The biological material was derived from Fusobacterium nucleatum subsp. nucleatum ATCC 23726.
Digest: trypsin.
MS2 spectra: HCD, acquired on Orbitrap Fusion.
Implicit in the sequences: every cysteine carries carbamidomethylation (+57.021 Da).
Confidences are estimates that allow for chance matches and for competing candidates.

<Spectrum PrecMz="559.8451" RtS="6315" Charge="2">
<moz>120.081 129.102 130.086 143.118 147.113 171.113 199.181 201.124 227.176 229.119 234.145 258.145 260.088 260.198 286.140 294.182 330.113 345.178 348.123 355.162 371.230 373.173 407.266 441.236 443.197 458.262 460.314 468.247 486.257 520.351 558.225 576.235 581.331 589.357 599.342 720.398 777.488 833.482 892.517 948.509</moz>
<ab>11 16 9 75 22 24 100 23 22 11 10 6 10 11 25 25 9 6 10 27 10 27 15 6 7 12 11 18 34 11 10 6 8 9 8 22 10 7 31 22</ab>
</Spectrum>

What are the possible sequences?
LIN[+0.9840]GSILIFK 0.99

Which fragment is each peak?
147.113 y_1+, 294.182 y_2+, 407.266 y_3+, 520.351 y_4+, 777.488 y_7+, 892.517 y_8+, 227.176 b_2+, 486.257 b_5+, 599.342 b_6+, 129.102 y_1-H2O+, 130.086 y_1-NH3+, 468.247 b_5-H2O+, 581.331 b_6-H2O+, 199.181 a_2+, 458.262 a_5+, 201.124 int. SI, 229.119 int. IN[+0.9840], 258.145 int. GSI, 260.088 int. N[+0.9840]GS, 286.140 int. IN[+0.9840]G, 371.230 int. GSIL, 373.173 int. IN[+0.9840]GS, 120.081 immonium F

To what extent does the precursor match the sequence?
The m/z should be 559.8446 in theory, so the error is +0.8 ppm.

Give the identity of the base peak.
Peak at m/z 199.181, assigned a_2+: the first 2 residues (LI), charge 1+, minus CO.

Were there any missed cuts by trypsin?
No, none.

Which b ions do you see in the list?
b2, b5 and b6.